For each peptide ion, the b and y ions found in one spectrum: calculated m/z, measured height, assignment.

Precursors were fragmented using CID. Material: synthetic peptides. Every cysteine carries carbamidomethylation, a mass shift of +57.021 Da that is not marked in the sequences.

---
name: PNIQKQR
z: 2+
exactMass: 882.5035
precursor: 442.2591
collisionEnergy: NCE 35
ms2:
  175.119: 34  # y1
  212.103: 92  # b2
  280.169: 3  # y4++
  303.178: 47  # y2
  325.187: 31  # b3
  336.711: 10  # y5++
  355.203: 13  # b6++
  393.733: 70  # y6++
  431.272: 65  # y3
  453.246: 12  # b4
  559.331: 99  # y4
  581.341: 12  # b5
  672.415: 100  # y5
  709.399: 15  # b6
  786.458: 23  # y6

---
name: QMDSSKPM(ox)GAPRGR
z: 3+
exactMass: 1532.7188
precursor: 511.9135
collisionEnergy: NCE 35
ms2:
  387.676: 33  # b7++
  429.224: 67  # y8++
  485.294: 67  # y4
  493.272: 33  # y9++
  580.304: 33  # y11++
  637.817: 100  # y12++

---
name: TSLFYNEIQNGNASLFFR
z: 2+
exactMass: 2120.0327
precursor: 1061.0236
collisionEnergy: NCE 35
ms2:
  322.187: 12  # y2
  449.239: 3  # b4
  469.256: 62  # y3
  577.291: 2  # y10++
  582.340: 34  # y4
  612.303: 8  # b5
  669.372: 68  # y5
  698.354: 2  # y12++
  726.346: 6  # b6
  740.409: 40  # y6
  755.376: 2  # y13++
  836.908: 8  # y14++
  854.452: 23  # y7
  855.388: 19  # b7
  910.442: 26  # y15++
  911.473: 68  # y8
  966.984: 13  # y16++
  968.472: 27  # b8
  1010.500: 4  # y17++
  1025.516: 74  # y9
  1096.531: 16  # b9
  1153.575: 100  # y10
  1210.574: 21  # b10
  1266.659: 47  # y11
  1267.595: 40  # b11
  1381.638: 9  # b12
  1395.702: 22  # y12
  1452.675: 26  # b13
  1509.745: 36  # y13
  1539.707: 10  # b14
  1652.792: 15  # b15
  1672.808: 13  # y14
  1799.860: 9  # b16
  1946.928: 6  # b17

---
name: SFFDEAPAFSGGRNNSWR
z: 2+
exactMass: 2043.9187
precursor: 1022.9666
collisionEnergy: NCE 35
ms2:
  448.230: 2  # y3
  562.273: 2  # y4
  626.246: 1  # b5
  674.829: 10  # y12++
  676.316: 5  # y5
  697.283: 2  # b6
  710.347: 42  # y13++
  774.869: 100  # y14++
  794.336: 1  # b7
  832.417: 5  # y6
  865.373: 2  # b8
  889.439: 1  # y7
  905.916: 4  # y16++
  935.911: 2  # b17++
  946.460: 2  # y8
  979.451: 5  # y17++
  1012.441: 1  # b9
  1033.492: 2  # y9
  1099.473: 1  # b10
  1180.561: 1  # y10
  1348.651: 3  # y12
  1369.617: 4  # b13
  1483.660: 2  # b14
  1597.703: 2  # b15
  1684.735: 1  # b16
  1870.814: 6  # b17

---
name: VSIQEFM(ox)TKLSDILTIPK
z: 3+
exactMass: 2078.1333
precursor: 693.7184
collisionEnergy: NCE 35
ms2:
  244.166: 10  # y2
  300.192: 2  # b3
  357.250: 5  # y3
  400.250: 1  # y7++
  428.250: 5  # b4
  443.766: 3  # y8++
  458.297: 11  # y4
  500.308: 2  # y9++
  540.773: 7  # b9++
  557.293: 8  # b5
  564.355: 7  # y10++
  571.381: 15  # y5
  597.315: 13  # b10++
  614.879: 7  # y11++
  640.831: 6  # b11++
  684.465: 20  # y6
  698.345: 2  # b12++
  704.361: 4  # b6
  754.887: 7  # b13++
  761.931: 42  # y13++
  799.492: 17  # y7
  811.429: 7  # b14++
  826.452: 57  # y14++
  851.397: 3  # b7
  861.953: 7  # b15++
  886.524: 31  # y8
  890.482: 100  # y15++
  918.495: 7  # b16++
  947.024: 67  # y16++
  952.444: 4  # b8
  990.540: 50  # y17++
  999.608: 16  # y9
  1080.539: 5  # b9

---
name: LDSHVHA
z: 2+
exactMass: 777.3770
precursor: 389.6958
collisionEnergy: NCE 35
ms2:
  227.114: 10  # y2
  229.118: 34  # b2
  232.124: 3  # y4++
  275.640: 100  # y5++
  316.150: 6  # b3
  326.182: 19  # y3
  333.154: 25  # y6++
  345.172: 88  # b6++
  453.209: 7  # b4
  463.241: 11  # y4
  550.273: 80  # y5
  552.278: 6  # b5
  665.300: 26  # y6
  689.337: 2  # b6

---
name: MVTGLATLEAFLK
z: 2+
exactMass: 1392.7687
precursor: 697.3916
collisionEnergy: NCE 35
ms2:
  231.116: 7  # b2
  260.197: 4  # y2
  332.164: 6  # b3
  389.185: 4  # b4
  407.265: 14  # y3
  411.242: 1  # y7++
  446.761: 2  # y8++
  478.302: 19  # y4
  502.269: 27  # b5
  503.303: 7  # y9++
  531.813: 2  # y10++
  573.307: 63  # b6
  582.337: 61  # y11++
  607.345: 59  # y5
  631.871: 6  # y12++
  674.354: 12  # b7
  720.429: 28  # y6
  787.438: 12  # b8
  821.477: 64  # y7
  892.514: 100  # y8
  916.481: 12  # b9
  987.518: 12  # b10
  1005.598: 13  # y9
  1062.619: 27  # y10
  1134.586: 8  # b11
  1163.667: 68  # y11
  1247.670: 10  # b12
  1262.735: 2  # y12

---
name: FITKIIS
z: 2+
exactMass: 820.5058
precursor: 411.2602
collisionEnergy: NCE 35
ms2:
  219.134: 2  # y2
  261.160: 41  # b2
  332.218: 3  # y3
  358.739: 11  # b6++
  362.207: 3  # b3
  460.313: 2  # y4
  561.361: 100  # y5
  603.386: 5  # b5
  674.445: 3  # y6
  716.471: 21  # b6

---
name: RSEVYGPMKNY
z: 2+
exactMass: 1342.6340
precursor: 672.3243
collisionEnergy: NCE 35
ms2:
  244.140: 2  # b2
  296.124: 8  # y2
  346.672: 1  # b6++
  373.183: 13  # b3
  395.198: 3  # b7++
  424.219: 11  # y3
  472.251: 22  # b4
  524.766: 8  # b9++
  550.758: 3  # y9++
  555.260: 3  # y4
  581.787: 79  # b10++
  594.274: 2  # y10++
  635.315: 55  # b5
  652.312: 7  # y5
  692.336: 51  # b6
  709.334: 17  # y6
  789.389: 5  # b7
  872.397: 13  # y7
  920.429: 100  # b8
  971.466: 5  # y8
  1048.524: 58  # b9
  1162.567: 2  # b10
  1187.540: 2  # y10

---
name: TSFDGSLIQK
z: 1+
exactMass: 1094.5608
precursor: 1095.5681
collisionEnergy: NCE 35
ms2:
  388.255: 16  # y3
  451.182: 6  # b4
  501.340: 13  # y4
  508.204: 3  # b5
  588.372: 9  # y5
  595.236: 2  # b6
  645.393: 100  # y6
  708.320: 15  # b7
  760.420: 15  # y7
  821.404: 19  # b8
  907.488: 20  # y8
  949.463: 9  # b9
  994.520: 6  # y9

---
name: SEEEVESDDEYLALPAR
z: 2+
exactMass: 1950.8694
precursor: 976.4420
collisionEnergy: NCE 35
ms2:
  343.209: 65  # y3
  346.124: 1  # b3
  456.293: 51  # y4
  475.167: 4  # b4
  527.330: 33  # y5
  574.235: 7  # b5
  640.414: 23  # y6
  703.278: 7  # b6
  790.310: 4  # b7
  803.477: 13  # y7
  868.405: 2  # y15++
  905.337: 4  # b8
  932.520: 6  # y8
  1020.364: 4  # b9
  1047.547: 11  # y9
  1149.407: 7  # b10
  1162.574: 14  # y10
  1249.606: 37  # y11
  1312.470: 15  # b11
  1378.649: 35  # y12
  1425.554: 25  # b12
  1477.717: 8  # y13
  1496.591: 55  # b13
  1606.760: 2  # y14
  1609.675: 100  # b14
  1777.765: 2  # b16